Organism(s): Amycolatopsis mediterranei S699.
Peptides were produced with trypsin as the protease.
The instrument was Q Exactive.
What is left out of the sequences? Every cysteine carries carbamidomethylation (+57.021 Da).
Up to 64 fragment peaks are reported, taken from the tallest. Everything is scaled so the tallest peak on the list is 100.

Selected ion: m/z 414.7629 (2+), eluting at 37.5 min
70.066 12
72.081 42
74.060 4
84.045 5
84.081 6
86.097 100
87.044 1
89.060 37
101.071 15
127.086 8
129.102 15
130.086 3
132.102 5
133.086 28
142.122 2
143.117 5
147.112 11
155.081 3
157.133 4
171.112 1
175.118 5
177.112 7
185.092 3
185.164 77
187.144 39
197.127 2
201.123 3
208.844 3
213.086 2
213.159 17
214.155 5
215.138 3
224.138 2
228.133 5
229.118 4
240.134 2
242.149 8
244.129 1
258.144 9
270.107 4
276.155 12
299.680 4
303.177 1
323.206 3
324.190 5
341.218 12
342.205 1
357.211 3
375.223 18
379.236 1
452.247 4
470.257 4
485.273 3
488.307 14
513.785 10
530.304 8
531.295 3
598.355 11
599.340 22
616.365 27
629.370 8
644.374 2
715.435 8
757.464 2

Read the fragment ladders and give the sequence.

With m/z 414.7629 and charge 2+, the precursor has a neutral mass of 827.511 Da.

Start at 19.018 (water plus a proton) and follow the y series from the C-terminus:
y1 147.112: +128.094 = K
y2 276.155: +129.043 = E
y3 375.223: +99.068 = V
y4 488.307: +113.084 = L/I
y5 616.365: +128.058 = Q
y6 715.435: +99.070 = V
Final y -> MH+: 113.08 = L/I

b series | from N-terminus | start H+ (1.007):
b2 213.159: +212.152 = maybe L/I + V; order not shown
b3 341.218: +128.059 = Q

Sequence matched: LVQIVEK (theoretical mass 827.512 Da). Note that the steps do not separate L from I.

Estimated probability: 0.99
Interpreted peaks: 86.097 (immonium L/I) | 185.164 (a2) | 72.081 (immonium V) | 616.365 (y5) | 599.340 (y5-17) | 375.223 (y3) | 213.159 (b2) | 129.102 (y1-18) | 101.071 (immonium Q) | 488.307 (y4) | 276.155 (y2) | 341.218 (b3) | 147.112 (y1) | 598.355 (y5-18) | 258.144 (y2-18) | 242.149 (int. QI) | 715.435 (y6) | 84.081 (immonium K-17) | 214.155 (int. QI-28) | 228.133 (int. VQ) | 324.190 (b3-17) | 84.045 (immonium E-18) | 229.118 (int. VE) | 470.257 (int. QIVE) | 299.680 (y5-18^2) | 323.206 (b3-18) | 357.211 (y3-18) | 130.086 (y1-17) | 201.123 (int. VE-28)